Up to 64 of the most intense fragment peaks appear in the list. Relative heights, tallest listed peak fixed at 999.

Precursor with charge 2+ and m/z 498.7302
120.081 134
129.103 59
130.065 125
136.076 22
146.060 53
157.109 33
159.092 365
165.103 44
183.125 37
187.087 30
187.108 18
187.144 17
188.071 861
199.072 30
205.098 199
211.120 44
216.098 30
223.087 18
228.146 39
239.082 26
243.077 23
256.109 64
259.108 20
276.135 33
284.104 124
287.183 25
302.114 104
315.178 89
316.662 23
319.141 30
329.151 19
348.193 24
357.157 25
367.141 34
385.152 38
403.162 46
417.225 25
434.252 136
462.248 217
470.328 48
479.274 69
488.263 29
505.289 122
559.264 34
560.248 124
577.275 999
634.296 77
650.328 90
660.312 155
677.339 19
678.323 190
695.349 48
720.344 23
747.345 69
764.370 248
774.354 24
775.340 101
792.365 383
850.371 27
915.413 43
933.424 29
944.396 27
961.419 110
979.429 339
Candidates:
* RASFDTNW (99%)
Formula: C44H61N13O14
Explained intensity: 57%
Bonds covered: 6 of 7
Protein's organism: Caenorhabditis elegans
Peptide ends: one end was not made by the enzyme
Peak identities:
120.081 134 immonium F
129.103 59 ?
130.065 125 ?
136.076 22 ?
146.060 53 ?
157.109 33 ?
159.092 365 immonium W
165.103 44 ?
183.125 37 ?
187.087 30 y1-H2O+
187.108 18 ?
187.144 17 ?
188.071 861 ?
199.072 30 ?
205.098 199 y1+
211.120 44 b2-NH3+
216.098 30 internal-TN
223.087 18 ?
228.146 39 b2+
239.082 26 ?
243.077 23 ?
256.109 64 ?
259.108 20 ?
276.135 33 ?
284.104 124 ?
287.183 25 a3+
302.114 104 y2-NH3+
315.178 89 b3+
316.662 23 ?
319.141 30 y2+
329.151 19 ?
348.193 24 ?
357.157 25 ?
367.141 34 ?
385.152 38 ?
403.162 46 y3-NH3+
417.225 25 ?
434.252 136 a4+
462.248 217 b4+
470.328 48 ?
479.274 69 ?
488.263 29 ?
505.289 122 ?
559.264 34 b5-H2O+
560.248 124 b5-NH3+
577.275 999 b5+
634.296 77 ?
650.328 90 a6+
660.312 155 b6-H2O+
677.339 19 ?
678.323 190 b6+
695.349 48 ?
720.344 23 ?
747.345 69 ?
764.370 248 a7+
774.354 24 b7-H2O+
775.340 101 b7-NH3+
792.365 383 b7+
850.371 27 ?
915.413 43 ?
933.424 29 ?
944.396 27 ?
961.419 110 ?
979.429 339 ?

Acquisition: The sample was prepared from Caenorhabditis elegans. Sample conditions: strain: syp-4::ha(ie29); gfp::cosa-1(meIs8); genotype: HA-tagged SYP-4, GFP-tagged COSA-1; material: meiotic nuclei from germline; time: young adult (48 hours after L1); medium: peptone-enriched nematode growth medium with E. coli OP50; treatment: bait: anti-HA antibody (SYP-4::HA); extract: anti-HA immunoprecipitation, in-gel digestion. Enzymatic digestion was performed using chymotrypsin.